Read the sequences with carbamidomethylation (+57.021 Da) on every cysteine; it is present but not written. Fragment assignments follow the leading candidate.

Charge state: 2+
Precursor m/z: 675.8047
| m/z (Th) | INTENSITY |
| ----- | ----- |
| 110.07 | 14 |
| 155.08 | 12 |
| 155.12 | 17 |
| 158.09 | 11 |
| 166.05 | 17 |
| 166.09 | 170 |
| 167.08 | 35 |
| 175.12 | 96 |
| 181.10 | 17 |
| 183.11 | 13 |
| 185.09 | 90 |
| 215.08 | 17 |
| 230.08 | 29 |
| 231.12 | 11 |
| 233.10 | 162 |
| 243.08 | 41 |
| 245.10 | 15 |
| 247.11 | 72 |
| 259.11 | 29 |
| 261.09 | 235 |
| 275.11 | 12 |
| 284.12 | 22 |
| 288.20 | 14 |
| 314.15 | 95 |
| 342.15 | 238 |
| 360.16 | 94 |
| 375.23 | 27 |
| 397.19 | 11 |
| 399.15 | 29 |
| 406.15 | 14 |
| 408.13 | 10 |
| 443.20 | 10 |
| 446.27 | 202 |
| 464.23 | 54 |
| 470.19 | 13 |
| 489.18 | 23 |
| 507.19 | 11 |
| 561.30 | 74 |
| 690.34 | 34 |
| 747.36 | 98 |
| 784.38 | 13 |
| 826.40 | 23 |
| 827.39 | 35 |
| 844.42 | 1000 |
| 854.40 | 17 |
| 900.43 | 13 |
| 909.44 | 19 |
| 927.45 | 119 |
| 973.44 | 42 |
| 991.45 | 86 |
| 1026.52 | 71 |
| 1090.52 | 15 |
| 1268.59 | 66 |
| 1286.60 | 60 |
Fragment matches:
mz,ion
155.08,int. PG
158.09,y1-NH3
175.12,y1
231.12,int. MV
233.10,a2
243.08,b2-H2O
245.10,int. M[Oxidation]P
247.11,int. VM[Oxidation]
261.09,b2
284.12,int. PGE
288.20,y2
342.15,b3-H2O
360.16,b3
375.23,y3
399.15,int. PGED
443.20,b4-CH4SO
446.27,y4
470.19,int. PGEDA
489.18,b4-H2O
507.19,b4
561.30,y5
690.34,y6
747.36,y7
826.40,y8-H2O
827.39,y8-NH3
844.42,y8
927.45,y9-CH4SO
973.44,y9-H2O
991.45,y9
1026.52,y10-CH4SO
1090.52,y10
Interpretation: EMVM[Oxidation]PGEDASLR
P(correct): 99%
Not ruled out: -
PTMs: oxidation on M4
Monoisotopic mass: 1349.5955 Da
Error: -0.5 ppm
Share of listed intensity explained: 78%
Bond coverage: 10 of 11
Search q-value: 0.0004
Source protein: Elongation factor Tu (LOC118266754, A0A2H1X2I4)
Protein positions: 396-407
Precursor neutral mass: 1349.595 Da
Order taken from the database: E1-M2

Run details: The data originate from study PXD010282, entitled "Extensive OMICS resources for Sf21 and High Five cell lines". Species listed for the study: Spodoptera frugiperda and Trichoplusia ni. Sample details: strain: Sf21; material: cells; extract: tryptic peptides, high pH reversed-phase prefractionated; method: MaxQuant Andromeda peak list, HCD FTMS. Proteins were proteolysed with trypsin. The software merged each recognised isotope cluster into one peak at charge 1.